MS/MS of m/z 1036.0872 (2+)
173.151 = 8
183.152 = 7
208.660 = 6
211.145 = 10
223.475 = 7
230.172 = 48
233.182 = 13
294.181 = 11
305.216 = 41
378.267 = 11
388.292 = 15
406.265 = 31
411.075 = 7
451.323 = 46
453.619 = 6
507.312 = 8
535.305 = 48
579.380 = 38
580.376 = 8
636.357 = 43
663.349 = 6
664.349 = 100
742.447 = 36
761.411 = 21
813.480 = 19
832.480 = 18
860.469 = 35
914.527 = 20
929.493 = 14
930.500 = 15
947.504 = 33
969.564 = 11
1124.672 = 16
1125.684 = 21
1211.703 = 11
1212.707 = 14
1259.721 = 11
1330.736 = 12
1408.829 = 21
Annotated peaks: 183.152 = internal PL-CO; 211.145 = internal PL; 305.216 = whole tag; 378.267 = a1; 406.265 = b1; 451.323 = y1; 507.312 = a2; 535.305 = b2; 579.380 = y2; 636.357 = a3; 664.349 = b3; 742.447 = y3; 761.411 = b4; 813.480 = y4; 832.480 = a5; 860.469 = b5; 914.527 = y5; 929.493 = b6-H2O; 930.500 = b6-H2O iso1; 947.504 = b6; 1124.672 = y7; 1125.684 = y7 iso1; 1211.703 = y8; 1212.707 = y8 iso1
Interpretation: (tmtpro)-TEEPVSPLTAYQK(tmtpro) [0.99]
Modified residues: a TMTpro tag on the N-terminus and a TMTpro tag on K13; Chemical formula: C81[13C]14H153N17[15N]4O29; Backbone bonds with an ion: 11 of 12; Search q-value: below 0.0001; Source protein: Ankyrin-3 (Ank3, G5E8K5); Position in protein: 1878-1890; Organism: Mus musculus; Order not shown by the fragments: P7-L8

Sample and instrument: In terms of species, the sample is from Mus musculus. Sample details: material: medial prefrontal cortex. The peptides come from proteins digested with trypsin. Instrument: Orbitrap Fusion Lumos.